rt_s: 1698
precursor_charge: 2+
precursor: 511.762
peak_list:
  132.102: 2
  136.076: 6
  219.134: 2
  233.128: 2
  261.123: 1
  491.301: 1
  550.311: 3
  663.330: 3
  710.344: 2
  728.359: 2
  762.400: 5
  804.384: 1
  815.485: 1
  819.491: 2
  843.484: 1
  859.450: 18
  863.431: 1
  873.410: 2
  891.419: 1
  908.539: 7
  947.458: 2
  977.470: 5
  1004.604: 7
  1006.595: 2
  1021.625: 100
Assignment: YPVKDNSSL
Probability correct: 99%
PTMs: none
Formula: C45H71N11O16
Monoisotopic mass: 1021.5080 Da
Source protein: Zinc finger protein 804A (ZNF804A, Q7Z570)
Taxon: Homo sapiens
Observed mass: 1021.509 Da
Assigned peaks:
132.102 y1
136.076 Imm-Y
219.134 y2
233.128 a2
261.123 b2
663.330 y6
762.400 y7
804.384 b7
859.450 y8
873.410 b8-H2O
891.419 b8

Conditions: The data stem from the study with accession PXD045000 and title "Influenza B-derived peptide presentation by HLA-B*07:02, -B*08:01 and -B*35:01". Derived from Homo sapiens. Sample details: strain: C1R.B*07:02; material: B-lymphoblastoid cells; genotype: transfected with HLA-B*07:02; treatment: uninfected; extract: HLA class I peptides immunopurified with W6/32 antibody; fraction: pool 8. Proteolytic digestion was not part of the sample preparation. Acquisition was done on Q Exactive.